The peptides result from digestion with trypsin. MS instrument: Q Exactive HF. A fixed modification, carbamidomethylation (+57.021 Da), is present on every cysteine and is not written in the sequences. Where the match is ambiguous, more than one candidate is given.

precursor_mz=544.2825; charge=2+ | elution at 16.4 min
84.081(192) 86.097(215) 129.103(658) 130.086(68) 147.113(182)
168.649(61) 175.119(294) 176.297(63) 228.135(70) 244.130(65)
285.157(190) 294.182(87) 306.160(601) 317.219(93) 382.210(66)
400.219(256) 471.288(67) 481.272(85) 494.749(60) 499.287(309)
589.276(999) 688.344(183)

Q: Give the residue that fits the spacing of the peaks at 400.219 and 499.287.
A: The match is valine (V): gap 99.068, residue mass 99.068.

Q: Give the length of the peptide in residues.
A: Its length is 10 residues.

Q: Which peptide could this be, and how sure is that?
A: VGDKVPADMR
Match probability: 99%

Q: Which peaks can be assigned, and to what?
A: 84.081 -> imm(K-NH3) | 129.103 -> a2 | 175.119 -> y1 | 244.130 -> a3 | 306.160 -> y2 | 382.210 -> b4-H2O | 400.219 -> b4 | 494.749 -> y9 2+ | 499.287 -> b5 | 589.276 -> y5 | 688.344 -> y6

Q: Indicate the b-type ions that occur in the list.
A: b4 and b5.

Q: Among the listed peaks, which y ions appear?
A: y1, y2, y5, y6 and y9.